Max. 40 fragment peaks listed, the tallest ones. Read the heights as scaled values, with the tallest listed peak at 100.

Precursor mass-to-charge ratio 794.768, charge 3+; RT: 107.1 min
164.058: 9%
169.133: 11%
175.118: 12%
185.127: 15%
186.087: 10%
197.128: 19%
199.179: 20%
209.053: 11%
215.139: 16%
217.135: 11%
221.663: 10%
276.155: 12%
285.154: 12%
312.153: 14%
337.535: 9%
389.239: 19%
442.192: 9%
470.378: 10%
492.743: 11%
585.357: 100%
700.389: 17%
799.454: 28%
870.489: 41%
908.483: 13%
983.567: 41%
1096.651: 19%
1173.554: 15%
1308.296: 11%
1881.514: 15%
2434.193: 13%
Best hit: AAGQTVMETIGNILIAVDPVLEK
Confidence in the match: 90%
Modifications: none
Calculated mass: 2381.2876 Da
Cleavages seen: 9 of 22
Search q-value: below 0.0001
Species: Nitrospira moscoviensis
Neutral mass: 2381.282 Da
Order not fixed by the main ion series: A1-N12, P19-V20, E22-K23
Interpreted peaks: 276.155 y2 | 389.239 y3 | 585.357 y5 | 700.389 y6 | 799.454 y7 | 870.489 y8 | 983.567 y9 | 1096.651 y10 | 1173.554 b12 | 169.133 int. PV-CO | 185.127 int. IA | 186.087 int. GQ | 197.128 int. PV | 215.139 int. TI | 285.154 int. IGN | 312.153 int. VDP

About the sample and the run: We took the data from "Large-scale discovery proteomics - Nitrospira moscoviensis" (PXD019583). The sample derives from Nitrospira moscoviensis. Proteolytic enzyme: trypsin. The peptides were measured on Q Exactive.